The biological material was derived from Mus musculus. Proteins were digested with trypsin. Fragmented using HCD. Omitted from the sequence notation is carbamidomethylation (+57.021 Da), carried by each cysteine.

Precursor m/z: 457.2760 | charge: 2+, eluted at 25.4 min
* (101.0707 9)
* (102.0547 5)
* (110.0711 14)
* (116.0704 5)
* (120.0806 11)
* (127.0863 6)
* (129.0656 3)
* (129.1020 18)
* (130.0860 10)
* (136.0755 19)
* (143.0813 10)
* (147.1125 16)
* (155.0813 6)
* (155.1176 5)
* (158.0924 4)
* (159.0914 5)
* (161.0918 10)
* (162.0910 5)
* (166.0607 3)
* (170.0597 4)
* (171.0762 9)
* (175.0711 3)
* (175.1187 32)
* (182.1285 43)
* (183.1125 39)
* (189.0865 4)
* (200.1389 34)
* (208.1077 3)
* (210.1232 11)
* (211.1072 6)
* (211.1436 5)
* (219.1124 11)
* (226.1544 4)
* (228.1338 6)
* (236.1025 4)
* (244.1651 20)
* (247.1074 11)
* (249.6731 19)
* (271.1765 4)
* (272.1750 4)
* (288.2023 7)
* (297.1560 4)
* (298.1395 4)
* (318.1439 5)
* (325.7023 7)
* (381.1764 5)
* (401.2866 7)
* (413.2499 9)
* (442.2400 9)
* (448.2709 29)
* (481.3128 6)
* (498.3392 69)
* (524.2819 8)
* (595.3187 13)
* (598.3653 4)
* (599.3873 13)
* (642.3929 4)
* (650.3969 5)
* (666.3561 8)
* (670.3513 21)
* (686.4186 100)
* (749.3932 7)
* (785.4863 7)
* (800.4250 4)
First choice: QVSTPLLR
Probability: 0.99
PTMs: none; Elemental formula: C40H72N12O12; Theoretical neutral mass: 912.5393 Da; Error: -2.0 ppm; Cleavages seen: 7 of 7; From protein: Inter-alpha-trypsin inhibitor heavy chain H2 (Itih2, Q61703); Residues: 492-499; Taxon: Mus musculus; Peptide ends: one end was not made by the enzyme; Residues the ladder does not order: none
Peak assignments:
175.12	y1
288.20	y2
401.29	y3
498.34	y4
249.67	y4(2+)
599.39	y5
686.42	y6
785.49	y7
228.13	b2
158.09	y1-NH3
271.18	y2-NH3
481.31	y4-NH3
210.12	b2-H2O
211.11	b2-NH3
297.16	b3-H2O
298.14	b3-NH3
101.07	a1
200.14	a2
448.27	prec-H2O(2+)
161.09	internal ST-CO
171.08	internal ST-H2O
189.09	internal ST
211.14	internal PL